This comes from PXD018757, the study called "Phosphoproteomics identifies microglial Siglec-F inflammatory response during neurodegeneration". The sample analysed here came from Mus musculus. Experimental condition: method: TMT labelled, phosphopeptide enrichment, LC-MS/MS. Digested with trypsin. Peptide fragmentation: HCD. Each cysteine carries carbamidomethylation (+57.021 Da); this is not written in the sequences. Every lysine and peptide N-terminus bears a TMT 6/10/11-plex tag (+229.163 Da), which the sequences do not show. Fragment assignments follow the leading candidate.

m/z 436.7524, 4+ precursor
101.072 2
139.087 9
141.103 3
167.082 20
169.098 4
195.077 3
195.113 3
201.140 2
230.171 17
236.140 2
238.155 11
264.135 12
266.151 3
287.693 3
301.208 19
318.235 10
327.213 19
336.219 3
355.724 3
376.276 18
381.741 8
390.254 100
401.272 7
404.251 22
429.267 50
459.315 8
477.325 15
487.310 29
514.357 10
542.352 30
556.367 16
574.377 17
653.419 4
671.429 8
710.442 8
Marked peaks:
- imm Q, 101.072
- internal PA-CO, 141.103
- internal PA, 169.098
- internal PP, 195.113
- intact tag, 230.171
- internal PPA, 266.151
- y3++, 287.693
- b1, 301.208
- y4-H2O++, 327.213
- y4++, 336.219
- y1, 376.276
- a2, 401.272
- b2, 429.267
- y2-H2O, 459.315
- y2, 477.325
- a3, 514.357
- b3, 542.352
- y3-H2O, 556.367
- y3, 574.377
- y4-H2O, 653.419
- y4, 671.429
- b5-H3PO4, 710.442
Candidate sequences:
1. AQLVS[Phospho]PPAPPTK | 99%
Modifications: phosphorylation on S5
Molecular formula: C71[13C]8H133N16[15N]2O23P
Calculated monoisotopic mass: 1742.9738 Da
Protein match: WAS/WASL-interacting protein family member 3 (Wipf3, P0C7L0)
Position in protein: 207-218
Species: Mus musculus
Observed mass: 1742.980 Da